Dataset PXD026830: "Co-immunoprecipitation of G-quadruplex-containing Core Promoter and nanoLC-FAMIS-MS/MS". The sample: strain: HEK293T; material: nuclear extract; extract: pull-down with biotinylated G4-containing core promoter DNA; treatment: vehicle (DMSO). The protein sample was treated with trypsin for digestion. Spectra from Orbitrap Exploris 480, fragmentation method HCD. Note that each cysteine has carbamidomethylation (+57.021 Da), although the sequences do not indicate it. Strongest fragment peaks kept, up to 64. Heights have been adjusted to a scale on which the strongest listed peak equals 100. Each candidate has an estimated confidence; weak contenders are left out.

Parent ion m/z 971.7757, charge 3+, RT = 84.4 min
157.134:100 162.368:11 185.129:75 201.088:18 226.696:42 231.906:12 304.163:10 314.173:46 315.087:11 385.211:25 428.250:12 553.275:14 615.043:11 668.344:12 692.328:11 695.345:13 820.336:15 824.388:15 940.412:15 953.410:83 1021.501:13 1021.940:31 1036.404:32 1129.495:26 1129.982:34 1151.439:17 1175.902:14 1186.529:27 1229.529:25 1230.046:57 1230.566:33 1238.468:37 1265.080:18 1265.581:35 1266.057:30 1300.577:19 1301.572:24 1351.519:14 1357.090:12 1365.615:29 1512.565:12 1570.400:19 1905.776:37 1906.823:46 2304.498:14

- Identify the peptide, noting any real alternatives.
  #1 ALEAASLSQHPPSLCISDSEEEEEER: high, 99%

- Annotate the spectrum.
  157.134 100 a2
162.368 11 ?
185.129 75 b2
201.088 18 internal-EA
226.696 42 ?
231.906 12 ?
304.163 10 y2
314.173 46 b3
315.087 11 ?
385.211 25 b4
428.250 12 ?
553.275 14 ?
615.043 11 ?
668.344 12 internal-PPSLCI
692.328 11 ?
695.345 13 ?
820.336 15 y6
824.388 15 ?
940.412 15 ?
953.410 83 y16^2+
1021.501 13 ?
1021.940 31 y17^2+
1036.404 32 y8
1129.495 26 y19^2+
1129.982 34 ?
1151.439 17 y9
1175.902 14 ?
1186.529 27 ?
1229.529 25 y21^2+
1230.046 57 ?
1230.566 33 ?
1238.468 37 y10
1265.080 18 ?
1265.581 35 ?
1266.057 30 ?
1300.577 19 y23^2+
1301.572 24 ?
1351.519 14 ?
1357.090 12 ?
1365.615 29 ?
1512.565 12 ?
1570.400 19 ?
1905.776 37 ?
1906.823 46 ?
2304.498 14 ?

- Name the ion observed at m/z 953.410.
  At m/z 953.410: y16^2+, corresponding to the last 16 residues (PPSLCISDSEEEEEER), charge 2+.

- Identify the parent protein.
  Ribosomal RNA-processing protein 8 (RRP8, O43159), residues 46 to 71.